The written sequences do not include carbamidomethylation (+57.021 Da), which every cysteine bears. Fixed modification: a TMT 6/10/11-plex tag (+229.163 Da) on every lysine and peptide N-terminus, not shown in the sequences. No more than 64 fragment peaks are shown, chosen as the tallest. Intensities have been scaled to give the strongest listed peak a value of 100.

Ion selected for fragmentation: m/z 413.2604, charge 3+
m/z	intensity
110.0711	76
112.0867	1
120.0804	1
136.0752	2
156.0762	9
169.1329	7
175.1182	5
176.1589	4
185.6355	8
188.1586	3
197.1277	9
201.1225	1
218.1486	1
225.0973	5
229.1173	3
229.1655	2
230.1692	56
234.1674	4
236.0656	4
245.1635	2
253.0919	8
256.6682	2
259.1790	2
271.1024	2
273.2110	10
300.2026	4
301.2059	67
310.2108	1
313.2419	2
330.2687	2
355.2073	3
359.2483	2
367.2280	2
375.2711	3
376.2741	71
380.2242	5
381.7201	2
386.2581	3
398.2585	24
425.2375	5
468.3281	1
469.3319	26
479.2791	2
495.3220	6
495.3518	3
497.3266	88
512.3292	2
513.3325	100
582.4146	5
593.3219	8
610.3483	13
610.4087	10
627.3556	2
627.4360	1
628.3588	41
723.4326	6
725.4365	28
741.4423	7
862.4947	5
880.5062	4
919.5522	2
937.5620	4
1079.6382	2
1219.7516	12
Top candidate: APVIDHK
Match confidence: 0.99
Competing matches: nothing close
Modified residues: only the fixed ones
Theoretical neutral mass: 1236.7596 Da
Precursor error: -0.2 ppm
Intensity explained: 85%
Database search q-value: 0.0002
Protein's organism: Nematostella vectensis
Labelled peaks: 376.2741 y1; 513.3325 y2; 628.3588 y3; 741.4423 y4; 937.5620 y6; 301.2059 b1; 398.2585 b2; 497.3266 b3; 610.4087 b4; 725.4365 b5; 862.4947 b6; 359.2483 y1-17; 495.3220 y2-18; 610.3483 y3-18; 723.4326 y4-18; 919.5522 y6-18; 273.2110 a1; 469.3319 a3; 582.4146 a4; 169.1329 PV-28 internal; 197.1277 PV internal; 201.1225 ID-28 internal; 225.0973 DH-28 internal; 229.1173 ID internal; 253.0919 DH internal; 310.2108 PVI internal; 425.2375 PVID internal; 110.0711 H immonium; 230.1692 cleaved tag

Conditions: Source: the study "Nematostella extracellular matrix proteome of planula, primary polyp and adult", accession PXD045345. Source species: Nematostella vectensis. Conditions of this sample: material: decellularized mesoglea (extracellular matrix). The digesting enzyme was trypsin. Measured on Q Exactive.